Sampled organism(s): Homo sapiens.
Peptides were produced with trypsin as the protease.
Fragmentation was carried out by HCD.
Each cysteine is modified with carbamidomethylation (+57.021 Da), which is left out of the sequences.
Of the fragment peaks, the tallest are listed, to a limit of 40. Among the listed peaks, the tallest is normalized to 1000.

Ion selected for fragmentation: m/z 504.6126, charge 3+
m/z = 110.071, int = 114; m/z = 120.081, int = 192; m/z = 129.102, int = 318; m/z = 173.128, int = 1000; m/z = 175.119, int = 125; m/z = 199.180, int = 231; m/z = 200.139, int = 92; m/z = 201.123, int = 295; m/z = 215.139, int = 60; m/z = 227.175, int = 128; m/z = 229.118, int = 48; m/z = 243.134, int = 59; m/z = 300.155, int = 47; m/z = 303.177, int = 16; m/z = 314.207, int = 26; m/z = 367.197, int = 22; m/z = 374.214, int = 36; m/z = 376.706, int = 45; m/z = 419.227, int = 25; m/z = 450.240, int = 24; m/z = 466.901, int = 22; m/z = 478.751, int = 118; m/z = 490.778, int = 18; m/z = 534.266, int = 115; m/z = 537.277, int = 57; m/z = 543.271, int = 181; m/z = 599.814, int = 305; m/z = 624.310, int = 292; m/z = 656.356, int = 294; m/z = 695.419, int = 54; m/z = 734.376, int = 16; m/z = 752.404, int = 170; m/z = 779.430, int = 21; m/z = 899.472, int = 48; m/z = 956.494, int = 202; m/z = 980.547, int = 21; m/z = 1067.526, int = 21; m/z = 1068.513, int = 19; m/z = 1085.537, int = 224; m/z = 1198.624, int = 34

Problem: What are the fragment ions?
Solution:
y1	175.119
y2	303.177
y3	374.214
y4	537.277
y5	624.310
y6	752.404
y6++	376.706
y7	899.472
y7++	450.240
y8	956.494
y8++	478.751
y9	1085.537
y9++	543.271
y10	1198.624
y10++	599.814
y11++	656.356
b2	201.123
b3	314.207
y9-H2O	1067.526
y9-NH3	1068.513
y9-H2O++	534.266
a2	173.128
int II-CO	199.180
int LE-CO	215.139
int II	227.175
int LE	243.134
int LEG	300.155
imm(F)	120.081

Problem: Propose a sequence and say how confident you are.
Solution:
  SIILEGFKSYAQR (0.99)